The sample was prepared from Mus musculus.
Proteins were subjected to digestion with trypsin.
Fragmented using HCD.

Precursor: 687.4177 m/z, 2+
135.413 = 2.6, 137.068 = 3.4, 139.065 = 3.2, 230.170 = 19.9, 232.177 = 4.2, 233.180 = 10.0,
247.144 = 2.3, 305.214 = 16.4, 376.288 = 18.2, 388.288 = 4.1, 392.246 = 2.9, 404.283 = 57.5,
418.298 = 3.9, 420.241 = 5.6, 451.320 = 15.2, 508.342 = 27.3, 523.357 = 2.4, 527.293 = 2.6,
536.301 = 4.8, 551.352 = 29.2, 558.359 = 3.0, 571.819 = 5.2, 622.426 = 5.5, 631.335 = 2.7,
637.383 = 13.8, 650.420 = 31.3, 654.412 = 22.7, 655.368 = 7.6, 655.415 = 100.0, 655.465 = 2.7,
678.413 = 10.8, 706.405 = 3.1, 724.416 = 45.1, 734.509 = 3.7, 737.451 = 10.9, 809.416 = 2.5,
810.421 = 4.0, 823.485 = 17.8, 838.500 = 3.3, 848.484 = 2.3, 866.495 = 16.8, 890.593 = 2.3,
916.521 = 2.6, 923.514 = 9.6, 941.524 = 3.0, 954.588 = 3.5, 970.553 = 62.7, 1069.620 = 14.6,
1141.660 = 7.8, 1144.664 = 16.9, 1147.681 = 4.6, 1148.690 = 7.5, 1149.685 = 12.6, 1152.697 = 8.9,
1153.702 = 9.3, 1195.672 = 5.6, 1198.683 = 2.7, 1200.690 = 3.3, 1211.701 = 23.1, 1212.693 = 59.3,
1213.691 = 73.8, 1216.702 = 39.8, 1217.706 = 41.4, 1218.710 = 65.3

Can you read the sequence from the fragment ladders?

The uncharged mass of the precursor at m/z 687.4177 (2+) is 1372.821 Da.

Reading the y ions from the C-terminus, with water plus a proton (19.018) as the start:
y1 451.320: +432.302 = K(+304.21)
y2 508.342: +57.022 = G
y3 637.383: +129.041 = E
y4 724.416: +87.033 = S
y5 823.485: +99.069 = V
y6 970.553: +147.068 = F
MH+ minus the last y ion: 403.28 = V with the terminal +304.21

The b series goes from the N-terminus, and its starting value is a proton (1.007):
b1 404.283: +403.276 = V with the terminal +304.21
b2 551.352: +147.069 = F
b3 650.420: +99.068 = V
b4 737.451: +87.031 = S
b5 866.495: +129.044 = E
b6 923.514: +57.019 = G
Remainder from the last b ion to MH+ minus water: 432.30 = K(+304.21)

[TMTpro]-VFVSEGK[TMTpro] is the matched peptide, and its calculated mass is 1372.821 Da.

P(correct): 99%
Assigned peaks: y6 970.553, b1 404.283, y4 724.416, b3 650.420, b2 551.352, y2 508.342, a1 376.288, y5 823.485, b5 866.495, intact tag 305.214, y1 451.320, y3 637.383, b4 737.451, precursor-H2O²⁺ 678.413, b6 923.514, a3 622.426, a5 838.500, y4-H2O 706.405, a2 523.357, b5-H2O 848.484